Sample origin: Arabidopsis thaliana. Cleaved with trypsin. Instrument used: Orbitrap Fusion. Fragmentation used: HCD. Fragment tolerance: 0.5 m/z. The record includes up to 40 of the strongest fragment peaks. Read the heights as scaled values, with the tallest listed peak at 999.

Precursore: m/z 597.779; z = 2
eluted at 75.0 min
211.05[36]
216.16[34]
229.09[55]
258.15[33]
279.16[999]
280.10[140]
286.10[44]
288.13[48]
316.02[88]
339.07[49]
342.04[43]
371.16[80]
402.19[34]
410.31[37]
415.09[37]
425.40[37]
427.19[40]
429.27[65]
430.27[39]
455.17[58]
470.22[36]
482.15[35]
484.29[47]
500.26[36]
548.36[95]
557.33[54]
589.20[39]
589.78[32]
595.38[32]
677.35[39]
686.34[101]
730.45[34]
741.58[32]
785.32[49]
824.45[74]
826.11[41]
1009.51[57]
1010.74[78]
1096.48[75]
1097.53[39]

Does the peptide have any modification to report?
No modifications to list.

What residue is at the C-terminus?
The residue is tyrosine (Y).

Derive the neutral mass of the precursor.
1193.543 Da, found by subtracting 1.00728 from the m/z and multiplying the difference by 2.

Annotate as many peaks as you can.
* 279.16 = y2
* 686.34 = b6
* 316.02 = b2
* 429.27 = b3
* 557.33 = b5
* 785.32 = b7
* 288.13 = a2
* 677.35 = y6-H2O
* 410.31 = y3
* 500.26 = b4

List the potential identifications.
WELAGEVMPY
Confidence: 99%